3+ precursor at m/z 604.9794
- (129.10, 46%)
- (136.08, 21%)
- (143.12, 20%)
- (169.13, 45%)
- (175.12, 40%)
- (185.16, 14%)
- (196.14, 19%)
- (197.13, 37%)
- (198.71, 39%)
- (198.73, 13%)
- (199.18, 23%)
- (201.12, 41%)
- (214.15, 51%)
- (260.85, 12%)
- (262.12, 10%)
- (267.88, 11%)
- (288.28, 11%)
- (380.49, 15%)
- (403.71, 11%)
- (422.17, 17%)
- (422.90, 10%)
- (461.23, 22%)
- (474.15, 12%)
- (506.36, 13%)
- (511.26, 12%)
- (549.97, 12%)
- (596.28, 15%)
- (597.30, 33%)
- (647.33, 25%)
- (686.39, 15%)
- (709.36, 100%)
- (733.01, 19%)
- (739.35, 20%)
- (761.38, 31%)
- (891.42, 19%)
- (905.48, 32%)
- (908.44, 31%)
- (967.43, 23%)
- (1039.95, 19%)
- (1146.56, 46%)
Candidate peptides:
  GGSSHLGLPVFNSVNEAK - 90%
Elemental formula: C79H125N23O26; Theoretical neutral mass: 1811.9166 Da; Error: -0.1 ppm; Explained intensity: 37%; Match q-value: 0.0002; Source protein: Succinate--CoA ligase [ADP/GDP-forming] subunit alpha, mitochondrial (G4VI16); Location: 92-109; Organism: Schistosoma mansoni
Peak labels:
- (129.10, 46%) <y1-H2O>
- (136.08, 21%) <?>
- (143.12, 20%) <?>
- (169.13, 45%) <?>
- (175.12, 40%) <?>
- (185.16, 14%) <?>
- (196.14, 19%) <?>
- (197.13, 37%) <?>
- (198.71, 39%) <?>
- (198.73, 13%) <?>
- (199.18, 23%) <?>
- (201.12, 41%) <y2-NH3>
- (214.15, 51%) <?>
- (260.85, 12%) <?>
- (262.12, 10%) <?>
- (267.88, 11%) <?>
- (288.28, 11%) <?>
- (380.49, 15%) <?>
- (403.71, 11%) <b9^2+>
- (422.17, 17%) <?>
- (422.90, 10%) <?>
- (461.23, 22%) <y4>
- (474.15, 12%) <?>
- (506.36, 13%) <?>
- (511.26, 12%) <?>
- (549.97, 12%) <?>
- (596.28, 15%) <b7>
- (597.30, 33%) <?>
- (647.33, 25%) <y6>
- (686.39, 15%) <?>
- (709.36, 100%) <b8>
- (733.01, 19%) <?>
- (739.35, 20%) <?>
- (761.38, 31%) <y7>
- (891.42, 19%) <y8-NH3>
- (905.48, 32%) <b10>
- (908.44, 31%) <y8>
- (967.43, 23%) <?>
- (1039.95, 19%) <?>
- (1146.56, 46%) <?>

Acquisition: organism=Schistosoma mansoni. Conditions of this sample: material: esophageal fragment of adult worm; time: adult, 45 days after mouse infection. The digesting enzyme was trypsin. Spectrometer: Q Exactive HF.